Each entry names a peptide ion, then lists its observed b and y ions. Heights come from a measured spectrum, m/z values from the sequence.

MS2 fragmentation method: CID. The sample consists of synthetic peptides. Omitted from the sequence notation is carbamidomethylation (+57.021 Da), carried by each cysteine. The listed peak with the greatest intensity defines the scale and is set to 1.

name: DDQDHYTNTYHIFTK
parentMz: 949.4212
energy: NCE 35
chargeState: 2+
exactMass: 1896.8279
peaks:
- [359.1198, 0.02, "b3"]
- [395.2289, 0.27, "y3"]
- [474.1467, 0.02, "b4"]
- [508.3130, 0.13, "y4"]
- [611.2056, 0.23, "b5"]
- [627.2389, 0.05, "b10²⁺"]
- [644.3220, 0.03, "y10²⁺"]
- [645.3719, 0.21, "y5"]
- [695.7684, 0.48, "b11²⁺"]
- [712.8515, 0.64, "y11²⁺"]
- [752.3104, 0.35, "b12²⁺"]
- [770.3650, 0.10, "y12²⁺"]
- [774.2689, 0.35, "b6"]
- [808.4352, 0.17, "y6"]
- [825.8446, 1.00, "b13²⁺"]
- [834.3943, 0.36, "y13²⁺"]
- [875.3166, 0.14, "b7"]
- [876.3685, 0.28, "b14²⁺"]
- [891.9077, 0.65, "y14²⁺"]
- [909.4828, 0.17, "y7"]
- [989.3596, 0.10, "b8"]
- [1023.5258, 0.25, "y8"]
- [1090.4072, 0.10, "b9"]
- [1124.5735, 0.68, "y9"]
- [1253.4706, 0.24, "b10"]
- [1287.6368, 0.59, "y10"]
- [1390.5294, 0.33, "b11"]
- [1424.6957, 0.11, "y11"]
- [1503.6135, 0.50, "b12"]
- [1539.7227, 0.04, "y12"]
- [1650.6819, 0.11, "b13"]

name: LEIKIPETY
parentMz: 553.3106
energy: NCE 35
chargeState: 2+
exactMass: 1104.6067
peaks:
- [182.0812, 0.10, "y1"]
- [243.1339, 0.48, "b2"]
- [283.1288, 0.19, "y2"]
- [356.2180, 0.11, "b3"]
- [412.1714, 0.01, "y3"]
- [432.2473, 0.02, "y7²⁺"]
- [462.7737, 0.19, "b8²⁺"]
- [484.3130, 0.13, "b4"]
- [509.2242, 0.65, "y4"]
- [597.3970, 0.59, "b5"]
- [622.3083, 0.11, "y5"]
- [694.4498, 0.02, "b6"]
- [750.4033, 0.25, "y6"]
- [823.4924, 0.28, "b7"]
- [863.4873, 1.00, "y7"]
- [924.5400, 0.30, "b8"]
- [992.5299, 0.03, "y8"]

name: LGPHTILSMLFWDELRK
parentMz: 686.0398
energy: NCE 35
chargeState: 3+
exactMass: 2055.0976
peaks:
- [253.6397, 0.04, "b5²⁺"]
- [268.1656, 0.06, "b3"]
- [273.1739, 0.06, "y4²⁺"]
- [303.2139, 0.07, "y2"]
- [310.1818, 0.04, "b6²⁺"]
- [330.6874, 0.04, "y5²⁺"]
- [366.7238, 0.04, "b7²⁺"]
- [405.2245, 0.07, "b4"]
- [410.2398, 0.09, "b8²⁺"]
- [416.2980, 0.20, "y3"]
- [423.7271, 0.20, "y6²⁺"]
- [475.7600, 0.11, "b9²⁺"]
- [497.2613, 0.28, "y7²⁺"]
- [506.2722, 0.13, "b5"]
- [532.3021, 0.26, "b10²⁺"]
- [545.3406, 0.37, "y4"]
- [553.8033, 0.19, "y8²⁺"]
- [605.8363, 0.24, "b11²⁺"]
- [619.3562, 0.39, "b6"]
- [660.3675, 0.98, "y5"]
- [662.8395, 0.30, "y10²⁺"]
- [698.8759, 0.09, "b12²⁺"]
- [719.3816, 0.31, "y11²⁺"]
- [732.4403, 0.15, "b7"]
- [756.3894, 0.17, "b13²⁺"]
- [775.9236, 0.28, "y12²⁺"]
- [819.4723, 0.43, "b8"]
- [820.9107, 0.28, "b14²⁺"]
- [826.4474, 1.00, "y13²⁺"]
- [846.4468, 0.87, "y6"]
- [877.4528, 0.09, "b15²⁺"]
- [894.9769, 0.28, "y14²⁺"]
- [943.5033, 0.33, "y15²⁺"]
- [950.5128, 0.35, "b9"]
- [955.5033, 0.33, "b16²⁺"]
- [972.0140, 0.15, "y16²⁺"]
- [993.5153, 0.48, "y7"]
- [1063.5969, 0.39, "b10"]
- [1106.5994, 0.07, "y8"]
- [1210.6653, 0.20, "b11"]
- [1237.6398, 0.02, "y9"]

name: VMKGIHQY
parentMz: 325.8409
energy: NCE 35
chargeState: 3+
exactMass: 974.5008
peaks:
- [182.0812, 0.08, "y1"]
- [231.1162, 0.03, "b2"]
- [309.1557, 0.04, "y5²⁺"]
- [310.1397, 0.56, "y2"]
- [333.6914, 0.02, "b6²⁺"]
- [373.2032, 0.25, "y6²⁺"]
- [397.7207, 0.14, "b7²⁺"]
- [416.2326, 0.03, "b4"]
- [438.7234, 1.00, "y7²⁺"]
- [447.1987, 0.02, "y3"]
- [617.3042, 0.03, "y5"]

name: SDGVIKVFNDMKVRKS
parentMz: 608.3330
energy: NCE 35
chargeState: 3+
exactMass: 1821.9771
peaks:
- [203.0663, 0.09, "b2"]
- [234.1448, 0.02, "y2"]
- [260.0877, 0.15, "b3"]
- [300.6712, 0.02, "b6²⁺"]
- [309.2083, 0.06, "y5²⁺"]
- [359.1561, 0.15, "b4"]
- [374.7285, 0.81, "y6²⁺"]
- [390.2459, 0.09, "y3"]
- [423.7396, 0.02, "b8²⁺"]
- [432.2420, 0.06, "y7²⁺"]
- [472.2402, 0.11, "b5"]
- [489.3144, 0.55, "y4"]
- [538.2745, 0.04, "b10²⁺"]
- [562.7977, 0.21, "y9²⁺"]
- [600.3351, 0.11, "b6"]
- [612.3319, 0.17, "y10²⁺"]
- [617.4093, 0.28, "y5"]
- [667.8423, 0.11, "b12²⁺"]
- [676.3794, 1.00, "y11²⁺"]
- [699.4036, 0.09, "b7"]
- [717.3765, 0.13, "b13²⁺"]
- [732.9214, 0.91, "y12²⁺"]
- [748.4498, 0.15, "y6"]
- [782.4556, 0.13, "y13²⁺"]
- [795.4271, 0.06, "b14²⁺"]
- [810.9664, 0.70, "y14²⁺"]
- [846.4720, 0.09, "b8"]
- [859.4745, 0.06, "b15²⁺"]
- [863.4767, 0.06, "y7"]
- [868.4798, 0.06, "y15²⁺"]
- [960.5149, 0.04, "b9"]
- [977.5197, 0.06, "y8"]
- [1075.5419, 0.38, "b10"]
- [1124.5881, 0.04, "y9"]
- [1206.5823, 0.04, "b11"]
- [1223.6565, 0.02, "y10"]

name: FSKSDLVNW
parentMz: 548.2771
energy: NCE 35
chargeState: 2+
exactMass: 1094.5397
peaks:
- [205.0972, 0.43, "y1"]
- [235.1077, 0.06, "b2"]
- [283.1345, 0.02, "b5²⁺"]
- [319.1401, 0.60, "y2"]
- [363.2027, 0.06, "b3"]
- [389.2107, 0.05, "b7²⁺"]
- [418.2085, 0.15, "y3"]
- [431.2269, 0.03, "y7²⁺"]
- [446.2322, 0.22, "b8²⁺"]
- [450.2347, 0.05, "b4"]
- [474.7429, 0.06, "y8²⁺"]
- [531.2925, 0.26, "y4"]
- [565.2617, 0.06, "b5"]
- [646.3195, 0.04, "y5"]
- [678.3457, 0.18, "b6"]
- [733.3515, 0.03, "y6"]
- [777.4141, 1.00, "b7"]
- [861.4465, 0.10, "y7"]
- [891.4570, 0.81, "b8"]
- [948.4785, 0.06, "y8"]